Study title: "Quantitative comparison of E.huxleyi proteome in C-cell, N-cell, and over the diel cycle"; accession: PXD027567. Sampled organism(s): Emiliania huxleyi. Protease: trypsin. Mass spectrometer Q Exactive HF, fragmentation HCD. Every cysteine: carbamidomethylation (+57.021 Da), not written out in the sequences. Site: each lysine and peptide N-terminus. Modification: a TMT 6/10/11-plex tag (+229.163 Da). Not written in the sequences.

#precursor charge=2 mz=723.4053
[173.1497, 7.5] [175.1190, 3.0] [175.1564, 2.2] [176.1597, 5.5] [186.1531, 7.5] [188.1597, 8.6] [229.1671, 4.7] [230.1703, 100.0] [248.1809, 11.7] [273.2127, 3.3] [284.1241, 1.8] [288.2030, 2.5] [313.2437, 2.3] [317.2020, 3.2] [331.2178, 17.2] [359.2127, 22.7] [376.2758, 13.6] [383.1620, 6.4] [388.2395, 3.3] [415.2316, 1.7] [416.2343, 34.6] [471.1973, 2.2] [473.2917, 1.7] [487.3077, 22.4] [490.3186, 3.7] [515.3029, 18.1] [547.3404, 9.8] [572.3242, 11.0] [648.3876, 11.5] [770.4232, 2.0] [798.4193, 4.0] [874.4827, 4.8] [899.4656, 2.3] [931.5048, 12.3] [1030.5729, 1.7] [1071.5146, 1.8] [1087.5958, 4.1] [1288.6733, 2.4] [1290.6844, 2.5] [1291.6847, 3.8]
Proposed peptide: EGVGPETGNK, near certain
Chemical formula: C56[13C]8H106N14[15N]2O21 | Calculated mass: 1444.7928 Da | Error: +2.3 ppm | Observed mass: 1444.796 Da | Termini: one end was not made by the enzyme | Order taken from the database: P5-E6
Annotation: 230.1703 is intact tag; 284.1241 is GPE internal; 331.2178 is a1; 359.2127 is b1; 376.2758 is y1; 388.2395 is a2; 416.2343 is b2; 473.2917 is y2-17; 487.3077 is a3; 490.3186 is y2; 515.3029 is b3; 547.3404 is y3; 572.3242 is b4; 648.3876 is y4; 770.4232 is a6; 798.4193 is b6; 874.4827 is y6; 899.4656 is b7; 931.5048 is y7; 1030.5729 is y8; 1087.5958 is y9